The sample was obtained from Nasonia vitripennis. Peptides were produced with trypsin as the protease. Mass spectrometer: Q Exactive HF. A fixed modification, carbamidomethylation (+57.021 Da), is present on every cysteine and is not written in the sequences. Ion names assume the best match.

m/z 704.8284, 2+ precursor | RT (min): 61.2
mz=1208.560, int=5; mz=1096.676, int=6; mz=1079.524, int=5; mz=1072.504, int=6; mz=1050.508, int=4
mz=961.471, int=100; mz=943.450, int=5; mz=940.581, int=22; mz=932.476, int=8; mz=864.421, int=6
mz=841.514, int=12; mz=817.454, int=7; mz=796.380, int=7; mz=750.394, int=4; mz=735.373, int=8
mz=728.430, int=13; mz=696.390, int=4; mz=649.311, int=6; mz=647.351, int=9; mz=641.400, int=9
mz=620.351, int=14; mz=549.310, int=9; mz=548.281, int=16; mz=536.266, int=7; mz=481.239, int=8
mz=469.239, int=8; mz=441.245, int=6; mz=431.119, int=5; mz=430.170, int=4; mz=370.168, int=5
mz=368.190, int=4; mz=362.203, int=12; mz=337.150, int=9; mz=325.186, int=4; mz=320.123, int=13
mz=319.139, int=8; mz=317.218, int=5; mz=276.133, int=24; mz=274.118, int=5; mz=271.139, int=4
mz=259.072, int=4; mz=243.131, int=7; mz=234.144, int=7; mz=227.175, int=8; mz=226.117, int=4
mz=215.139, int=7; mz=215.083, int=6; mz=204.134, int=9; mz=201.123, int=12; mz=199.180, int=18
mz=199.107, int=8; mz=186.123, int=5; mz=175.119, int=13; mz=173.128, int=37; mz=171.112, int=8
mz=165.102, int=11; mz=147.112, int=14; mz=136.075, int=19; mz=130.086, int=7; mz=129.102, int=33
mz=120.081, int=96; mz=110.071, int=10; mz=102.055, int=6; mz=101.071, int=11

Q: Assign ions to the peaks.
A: y9 (961.471), imm. F (120.081), y6 (620.351), b3 (320.123), y1 (175.119), imm. Q (101.071), y5 (549.310), y7 (735.373), y9(2+) (481.239), y10-H2O(2+) (536.266), y8 (864.421), imm. E (102.055), y10-NH3 (1072.504), y9-H2O (943.450), b4-H2O (430.170), y7(2+) (368.190)

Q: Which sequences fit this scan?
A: GDFQPEDAGGFIR (99%)
Further peaks fit a co-eluting peptide: TPNGVVLSPVQLGK (2+, m/z 704.91): y1 (147.112), b2 (199.107), y2 (204.134), y3 (317.218), b4 (370.168), b5 (469.239), y6 (641.400), y7 (728.430), y8 (841.514), y9 (940.581), y11 (1096.676)